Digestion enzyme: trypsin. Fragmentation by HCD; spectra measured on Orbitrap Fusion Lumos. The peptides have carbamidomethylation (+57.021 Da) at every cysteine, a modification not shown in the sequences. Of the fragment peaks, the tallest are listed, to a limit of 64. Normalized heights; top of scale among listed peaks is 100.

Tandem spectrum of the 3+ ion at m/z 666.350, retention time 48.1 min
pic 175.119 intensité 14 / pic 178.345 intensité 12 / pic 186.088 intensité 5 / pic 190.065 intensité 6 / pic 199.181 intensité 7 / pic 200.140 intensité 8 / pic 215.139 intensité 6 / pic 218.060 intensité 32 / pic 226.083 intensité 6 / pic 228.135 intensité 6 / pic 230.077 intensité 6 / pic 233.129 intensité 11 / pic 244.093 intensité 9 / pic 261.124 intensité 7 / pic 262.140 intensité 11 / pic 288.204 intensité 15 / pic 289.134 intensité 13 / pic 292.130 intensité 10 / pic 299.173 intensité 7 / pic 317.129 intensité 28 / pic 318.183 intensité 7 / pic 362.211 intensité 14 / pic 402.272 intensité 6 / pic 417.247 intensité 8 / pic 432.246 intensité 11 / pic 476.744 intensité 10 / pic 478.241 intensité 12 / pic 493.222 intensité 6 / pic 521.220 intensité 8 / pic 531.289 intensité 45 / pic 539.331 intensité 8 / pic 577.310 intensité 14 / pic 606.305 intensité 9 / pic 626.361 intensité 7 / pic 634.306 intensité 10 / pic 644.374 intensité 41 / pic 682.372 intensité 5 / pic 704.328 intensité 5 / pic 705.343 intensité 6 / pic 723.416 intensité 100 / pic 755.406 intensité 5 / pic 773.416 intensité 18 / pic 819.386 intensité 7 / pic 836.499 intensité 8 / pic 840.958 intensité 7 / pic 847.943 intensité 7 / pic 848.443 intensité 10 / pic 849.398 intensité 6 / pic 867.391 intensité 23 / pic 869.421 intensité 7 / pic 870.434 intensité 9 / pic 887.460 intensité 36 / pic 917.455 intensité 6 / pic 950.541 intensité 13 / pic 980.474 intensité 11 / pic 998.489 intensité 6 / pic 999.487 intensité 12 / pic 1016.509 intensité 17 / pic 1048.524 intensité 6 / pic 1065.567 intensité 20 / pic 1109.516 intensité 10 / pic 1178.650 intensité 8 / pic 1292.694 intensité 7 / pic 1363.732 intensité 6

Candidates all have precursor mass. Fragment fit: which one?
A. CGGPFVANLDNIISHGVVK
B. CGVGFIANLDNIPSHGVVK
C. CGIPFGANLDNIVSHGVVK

Answer B: CGVGFIANLDNIPSHGVVK.

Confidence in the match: 0.99
Interpreted peaks: 186.088: int. AN, 190.065: a2, 200.140: int. NL-CO, 218.060: b2, 228.135: int. NL, 230.077: int. DN, 289.134: a3, 299.173: int. IAN, 317.129: b3, 318.183: int. GFI, 362.211: y7^2, 402.272: y4, 417.247: int. VGFI, 478.241: int. PSHGV, 493.222: a5, 521.220: b5, 539.331: y5, 577.310: int. PSHGVV, 606.305: a6, 626.361: y6, 634.306: b6, 682.372: y13^2, 705.343: b7, 723.416: y7, 819.386: b8, 836.499: y8, 840.958: y16^2, 917.455: b18-NH3^2, 950.541: y9, 1065.567: y10, 1178.650: y11, 1292.694: y12, 1363.732: y13